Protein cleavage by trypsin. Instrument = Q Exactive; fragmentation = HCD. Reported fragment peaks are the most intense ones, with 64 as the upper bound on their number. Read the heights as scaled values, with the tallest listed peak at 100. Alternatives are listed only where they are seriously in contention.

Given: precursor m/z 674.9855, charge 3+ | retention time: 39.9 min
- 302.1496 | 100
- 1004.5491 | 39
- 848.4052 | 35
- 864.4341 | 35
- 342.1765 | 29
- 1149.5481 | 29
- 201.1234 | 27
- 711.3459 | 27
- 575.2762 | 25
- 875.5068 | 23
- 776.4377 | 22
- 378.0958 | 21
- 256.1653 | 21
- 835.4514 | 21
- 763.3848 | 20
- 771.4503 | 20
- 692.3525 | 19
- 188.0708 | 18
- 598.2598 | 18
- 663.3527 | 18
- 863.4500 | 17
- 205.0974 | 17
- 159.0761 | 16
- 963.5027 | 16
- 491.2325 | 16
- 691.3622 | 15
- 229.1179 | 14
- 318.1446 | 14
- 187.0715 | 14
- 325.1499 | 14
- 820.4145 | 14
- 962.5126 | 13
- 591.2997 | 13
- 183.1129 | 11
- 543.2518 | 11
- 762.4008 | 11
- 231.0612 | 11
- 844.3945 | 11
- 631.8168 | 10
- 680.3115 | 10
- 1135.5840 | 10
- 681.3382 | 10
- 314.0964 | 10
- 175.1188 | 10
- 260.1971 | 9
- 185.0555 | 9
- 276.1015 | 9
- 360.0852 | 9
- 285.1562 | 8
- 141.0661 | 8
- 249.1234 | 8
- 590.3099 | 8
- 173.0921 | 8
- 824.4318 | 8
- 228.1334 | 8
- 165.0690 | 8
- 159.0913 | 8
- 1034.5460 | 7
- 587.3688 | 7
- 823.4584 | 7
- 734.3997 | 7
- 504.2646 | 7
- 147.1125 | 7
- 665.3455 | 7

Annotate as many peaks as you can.
159.09 Imm-W | 205.10 y1 | 231.06 b2 | 256.17 GVV internal | 285.16 QGV internal | 302.15 y2 | 314.10 b3-CH4SO | 360.09 b3-H2O | 378.10 b3 | 491.23 y7²⁺ | 543.25 HYEI internal | 575.28 y9²⁺ | 598.26 PAHYE internal | 631.82 y10²⁺ | 681.34 y5 | 711.35 PAHYEI internal | 844.39 y6 | 1149.55 y9

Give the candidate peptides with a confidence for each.
  DDM(ox)QGVVLPAHYEIHPW (99%)